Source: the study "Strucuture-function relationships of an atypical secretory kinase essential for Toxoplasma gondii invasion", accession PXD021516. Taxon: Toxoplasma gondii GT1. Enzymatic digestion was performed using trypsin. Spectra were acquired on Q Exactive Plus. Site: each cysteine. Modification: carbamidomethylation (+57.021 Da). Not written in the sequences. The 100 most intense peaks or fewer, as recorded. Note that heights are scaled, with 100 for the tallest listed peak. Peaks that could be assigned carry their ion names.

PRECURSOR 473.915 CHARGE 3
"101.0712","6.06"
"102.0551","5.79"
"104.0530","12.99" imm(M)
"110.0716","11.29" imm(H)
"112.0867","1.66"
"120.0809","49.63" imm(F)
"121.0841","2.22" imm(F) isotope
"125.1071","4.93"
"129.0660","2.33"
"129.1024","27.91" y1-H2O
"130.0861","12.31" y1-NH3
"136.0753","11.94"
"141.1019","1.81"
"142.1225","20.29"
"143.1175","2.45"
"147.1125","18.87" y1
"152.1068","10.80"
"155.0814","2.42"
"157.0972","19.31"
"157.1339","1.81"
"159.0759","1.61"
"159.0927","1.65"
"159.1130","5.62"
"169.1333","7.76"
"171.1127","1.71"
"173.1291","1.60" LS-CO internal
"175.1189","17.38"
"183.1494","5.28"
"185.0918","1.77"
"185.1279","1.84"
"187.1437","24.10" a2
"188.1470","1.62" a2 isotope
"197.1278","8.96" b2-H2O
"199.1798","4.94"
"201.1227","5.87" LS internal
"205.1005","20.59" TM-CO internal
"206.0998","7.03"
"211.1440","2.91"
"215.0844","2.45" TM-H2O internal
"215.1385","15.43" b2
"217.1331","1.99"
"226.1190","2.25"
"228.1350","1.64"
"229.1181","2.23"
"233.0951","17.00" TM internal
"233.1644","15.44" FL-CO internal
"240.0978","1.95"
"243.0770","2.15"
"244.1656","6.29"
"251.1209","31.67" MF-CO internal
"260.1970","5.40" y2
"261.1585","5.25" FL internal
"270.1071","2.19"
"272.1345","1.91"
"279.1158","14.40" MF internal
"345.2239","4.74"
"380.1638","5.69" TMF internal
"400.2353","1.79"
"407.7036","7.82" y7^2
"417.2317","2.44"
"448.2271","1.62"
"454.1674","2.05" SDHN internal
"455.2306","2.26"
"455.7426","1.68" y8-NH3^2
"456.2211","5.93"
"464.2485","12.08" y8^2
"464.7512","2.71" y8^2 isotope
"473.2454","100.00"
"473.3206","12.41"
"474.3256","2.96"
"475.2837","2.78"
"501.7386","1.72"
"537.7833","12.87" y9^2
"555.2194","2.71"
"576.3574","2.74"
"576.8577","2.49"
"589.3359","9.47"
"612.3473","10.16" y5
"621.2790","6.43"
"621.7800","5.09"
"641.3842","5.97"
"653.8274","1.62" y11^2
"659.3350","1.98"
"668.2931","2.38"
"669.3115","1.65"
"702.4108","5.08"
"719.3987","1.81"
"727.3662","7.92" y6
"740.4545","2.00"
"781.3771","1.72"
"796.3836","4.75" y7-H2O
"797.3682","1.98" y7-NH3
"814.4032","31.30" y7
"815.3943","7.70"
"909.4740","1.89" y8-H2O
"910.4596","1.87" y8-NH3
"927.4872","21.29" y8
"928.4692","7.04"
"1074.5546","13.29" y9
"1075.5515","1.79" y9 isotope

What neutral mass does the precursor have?
1418.723 Da. Working: subtract the proton mass 1.00728 from the m/z, then multiply by 3.

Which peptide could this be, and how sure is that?
LTMFLSDHNTIK - firm, 99%

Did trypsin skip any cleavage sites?
Zero.

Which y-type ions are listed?
y1, y2, y5, y6, y7, y8, y9 and y11.

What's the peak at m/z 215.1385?
Ion: b2. m/z: 215.1385. Corresponds to the first 2 residues (LT), charge 1+.

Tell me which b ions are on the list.
b2.